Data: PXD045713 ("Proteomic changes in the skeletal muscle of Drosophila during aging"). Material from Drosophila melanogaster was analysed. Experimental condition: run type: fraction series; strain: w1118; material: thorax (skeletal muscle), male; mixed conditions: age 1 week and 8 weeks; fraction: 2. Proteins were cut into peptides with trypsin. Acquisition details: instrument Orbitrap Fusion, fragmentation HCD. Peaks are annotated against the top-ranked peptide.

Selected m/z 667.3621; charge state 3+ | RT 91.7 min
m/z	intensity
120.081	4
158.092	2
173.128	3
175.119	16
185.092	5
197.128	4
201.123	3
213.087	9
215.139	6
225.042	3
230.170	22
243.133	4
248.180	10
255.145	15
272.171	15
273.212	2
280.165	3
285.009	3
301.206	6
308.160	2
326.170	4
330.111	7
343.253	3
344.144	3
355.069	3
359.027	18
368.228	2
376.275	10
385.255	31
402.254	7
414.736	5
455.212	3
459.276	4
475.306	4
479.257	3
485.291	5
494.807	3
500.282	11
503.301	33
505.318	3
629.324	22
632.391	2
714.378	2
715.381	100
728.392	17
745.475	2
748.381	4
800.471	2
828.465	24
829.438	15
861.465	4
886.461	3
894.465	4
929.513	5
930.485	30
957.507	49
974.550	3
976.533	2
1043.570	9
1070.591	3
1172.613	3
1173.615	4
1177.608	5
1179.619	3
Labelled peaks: 175.119 is y1 +R, 272.171 is y2 +P, 385.255 is y3 +L, 500.282 is y4 +D, 629.324 is y5 +E, 728.392 is y6 +V, 829.438 is y7 +T, 930.485 is y8 +T, 1043.570 is y9 +I, 1172.613 is y10 +E, 301.206 is b1 +(+229.16)-A, 402.254 is b2 +T, 503.301 is b3 +T, 715.381 is b5 +PD, 828.465 is b6 +I, 957.507 is b7 +E, 1070.591 is b8 +I, 158.092 is y1-NH3, 255.145 is y2-NH3, 368.228 is y3-NH3, 485.291 is b3-H2O, 273.212 is a1, 475.306 is a3, 800.471 is a6, 929.513 is a7, 173.128 is internal TV-CO, 185.092 is internal PD-CO, 197.128 is internal IT-H2O, 201.123 is internal TV, 213.087 is internal PD, 215.139 is internal IT, 243.133 is internal IE, 326.170 is internal PDI, 344.144 is internal VED, 455.212 is internal PDIE, 230.170 is whole tag, 1173.615 is y10 isotope
Suggested sequence: (+229.16)-ATTPDIEITTVEDLPR (secure)
Modified residues: a TMT 6/10/11-plex tag on the N-terminus; Elemental formula: C84[13C]4H147N20[15N]O31; Error: -1.6 ppm; Bonds covered: 14 of 15; Protein match: Protein stoned-B (stnB, Q24212); Species: Drosophila melanogaster; Measured neutral mass: 1999.064 Da; Order not shown by the fragments: P4-D5